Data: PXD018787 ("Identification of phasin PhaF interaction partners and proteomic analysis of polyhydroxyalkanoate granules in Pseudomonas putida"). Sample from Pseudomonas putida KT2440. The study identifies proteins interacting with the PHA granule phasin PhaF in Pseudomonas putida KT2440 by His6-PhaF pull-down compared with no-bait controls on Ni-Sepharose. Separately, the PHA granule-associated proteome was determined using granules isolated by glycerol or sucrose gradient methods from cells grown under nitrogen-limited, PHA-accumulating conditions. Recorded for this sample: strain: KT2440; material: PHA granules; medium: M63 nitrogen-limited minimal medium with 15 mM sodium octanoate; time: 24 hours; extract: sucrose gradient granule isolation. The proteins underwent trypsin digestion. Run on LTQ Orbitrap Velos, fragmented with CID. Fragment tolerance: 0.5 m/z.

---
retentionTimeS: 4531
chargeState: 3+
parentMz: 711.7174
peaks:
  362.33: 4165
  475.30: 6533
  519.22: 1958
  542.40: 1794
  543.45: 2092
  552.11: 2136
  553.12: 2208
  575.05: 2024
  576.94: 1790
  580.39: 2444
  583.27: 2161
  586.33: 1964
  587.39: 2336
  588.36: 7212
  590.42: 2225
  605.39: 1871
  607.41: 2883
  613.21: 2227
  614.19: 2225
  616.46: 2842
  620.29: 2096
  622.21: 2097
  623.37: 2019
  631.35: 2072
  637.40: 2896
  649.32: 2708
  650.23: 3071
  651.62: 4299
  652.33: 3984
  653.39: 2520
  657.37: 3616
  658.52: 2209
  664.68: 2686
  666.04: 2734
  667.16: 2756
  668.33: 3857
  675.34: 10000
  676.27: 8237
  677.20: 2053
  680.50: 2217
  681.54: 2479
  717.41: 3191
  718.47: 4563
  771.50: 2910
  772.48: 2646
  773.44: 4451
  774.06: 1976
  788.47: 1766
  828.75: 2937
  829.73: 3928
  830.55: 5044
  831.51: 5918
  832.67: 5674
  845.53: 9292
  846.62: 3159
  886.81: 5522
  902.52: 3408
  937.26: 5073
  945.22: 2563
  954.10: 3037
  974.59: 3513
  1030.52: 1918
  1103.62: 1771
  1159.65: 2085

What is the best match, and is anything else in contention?
ILSYLQIAQEEGAELLTGGK
Estimated confidence: 99%

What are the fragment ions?
m/z 362.33: y4
m/z 475.30: y5 +L
m/z 588.36: y6 +L
m/z 717.41: y7 +E
m/z 788.47: y8 +A
m/z 845.53: y9 +G
m/z 974.59: y10 +E
m/z 1103.62: y11 +E
m/z 616.46: y12(2+) +Q
m/z 954.10: y18(2+)
m/z 590.42: b5
m/z 718.47: b6 +Q
m/z 831.51: b7 +I
m/z 902.52: b8 +A
m/z 1030.52: b9 +Q
m/z 1159.65: b10 +E
m/z 580.39: b10(2+)
m/z 773.44: b14(2+)
m/z 886.81: b16(2+) +LL
m/z 937.26: b17(2+) +T
m/z 543.45: y11-H2O(2+)
m/z 846.62: y9+i

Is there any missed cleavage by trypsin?
None.